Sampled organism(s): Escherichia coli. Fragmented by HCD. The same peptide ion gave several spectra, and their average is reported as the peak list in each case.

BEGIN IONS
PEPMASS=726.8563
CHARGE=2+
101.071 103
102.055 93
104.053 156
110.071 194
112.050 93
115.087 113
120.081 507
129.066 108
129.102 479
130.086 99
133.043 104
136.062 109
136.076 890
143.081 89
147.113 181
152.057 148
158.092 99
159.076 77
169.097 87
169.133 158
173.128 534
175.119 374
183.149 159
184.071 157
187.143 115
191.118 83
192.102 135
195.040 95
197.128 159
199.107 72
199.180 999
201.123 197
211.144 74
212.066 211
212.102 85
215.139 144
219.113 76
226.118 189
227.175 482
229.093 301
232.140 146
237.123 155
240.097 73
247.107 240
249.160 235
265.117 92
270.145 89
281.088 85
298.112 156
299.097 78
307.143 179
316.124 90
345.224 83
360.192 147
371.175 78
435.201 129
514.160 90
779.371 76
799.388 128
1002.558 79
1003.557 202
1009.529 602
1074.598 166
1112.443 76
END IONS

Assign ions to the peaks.
101.071 [imm(Q)], 120.081 [imm(F)], 133.043 [imm(C(cam))], 158.092 [y1-NH3+], 175.119 [y1+], 212.066 [b2-NH3+], 229.093 [b2+], 232.140 [y2+], 298.112 [b3-H2O+], 299.097 [b3-NH3+], 316.124 [b3+], 345.224 [y3+], 371.175 [internal PIC[+57.0215]], 799.388 [y6+], 1009.529 [y8+]

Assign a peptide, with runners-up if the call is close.
- NNSQPIC[+57.0215]FFLGR, very high, 99%

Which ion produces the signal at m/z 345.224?
Ion: y3+. m/z: 345.224. Corresponds to the last 3 residues (LGR), charge 1+.

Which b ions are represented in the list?
b2 and b3.

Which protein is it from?
Lipopolysaccharide core biosynthesis protein WaaS (waaS, P27126), residues 152 to 163.

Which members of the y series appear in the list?
y1, y2, y3, y6 and y8.